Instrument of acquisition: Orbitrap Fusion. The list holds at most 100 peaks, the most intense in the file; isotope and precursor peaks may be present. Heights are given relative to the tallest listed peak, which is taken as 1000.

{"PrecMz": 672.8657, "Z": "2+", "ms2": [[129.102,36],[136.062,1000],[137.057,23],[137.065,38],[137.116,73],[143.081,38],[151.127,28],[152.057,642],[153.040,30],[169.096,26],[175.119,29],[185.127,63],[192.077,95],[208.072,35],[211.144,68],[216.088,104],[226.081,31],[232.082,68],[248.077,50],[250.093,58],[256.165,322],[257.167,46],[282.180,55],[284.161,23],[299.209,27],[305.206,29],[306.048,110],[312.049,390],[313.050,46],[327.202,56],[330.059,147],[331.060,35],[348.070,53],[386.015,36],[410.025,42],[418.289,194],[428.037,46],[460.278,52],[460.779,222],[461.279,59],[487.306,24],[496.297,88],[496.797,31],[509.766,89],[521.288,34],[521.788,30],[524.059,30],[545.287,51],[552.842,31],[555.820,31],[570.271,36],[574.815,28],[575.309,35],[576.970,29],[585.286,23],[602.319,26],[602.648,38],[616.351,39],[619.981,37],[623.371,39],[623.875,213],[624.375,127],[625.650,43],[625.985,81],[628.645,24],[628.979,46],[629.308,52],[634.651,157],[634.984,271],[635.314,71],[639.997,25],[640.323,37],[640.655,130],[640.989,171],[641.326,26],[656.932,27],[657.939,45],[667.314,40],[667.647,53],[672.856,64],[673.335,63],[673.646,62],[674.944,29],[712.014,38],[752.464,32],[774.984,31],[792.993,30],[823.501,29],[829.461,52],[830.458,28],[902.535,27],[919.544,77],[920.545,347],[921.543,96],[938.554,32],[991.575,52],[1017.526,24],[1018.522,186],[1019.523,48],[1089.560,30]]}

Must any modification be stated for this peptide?
Yes. To be listed: a heavy SILAC label on K7, phosphorylation on S9, a heavy SILAC label on R11 and a heavy SILAC label on K12.

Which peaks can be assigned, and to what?
mz,ion
137.12,y1-H2O+
143.08,b2+
256.17,b3+
257.17,b3+ 13C
282.18,internal-LAP
299.21,a4+
305.21,internal-PAK[+8.0142]
327.20,b4+
418.29,y3+
460.78,y8-H3PO4++
461.28,y8-H3PO4++ 13C
487.31,y4-H3PO4+
496.30,y9-H3PO4++
496.80,y9-H3PO4++ 13C
509.77,y8++
545.29,y9++
552.84,y10-H3PO4++
585.29,y4+
616.35,y5-H3PO4+
623.88,precursor-H3PO4++
624.38,precursor-H3PO4++ 13C
672.86,precursor++
752.46,y6-H3PO4+
823.50,y7-H3PO4+
829.46,b9-H3PO4+
830.46,b9-H3PO4+ 13C
920.55,y8-H3PO4+
921.54,y8-H3PO4+ 13C
1018.52,y8+
1019.52,y8+ 13C
1089.56,y9+

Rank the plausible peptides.
1) AALAPAK[+8.0142]ES[+79.9663]PR[+10.0083]K[+8.0142]: 0.99

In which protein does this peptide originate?
Treacle protein (TCOF1, Q13428), residues 898 to 909.

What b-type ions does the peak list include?
b2, b3 and b4.

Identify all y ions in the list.
y3, y4, y8 and y9.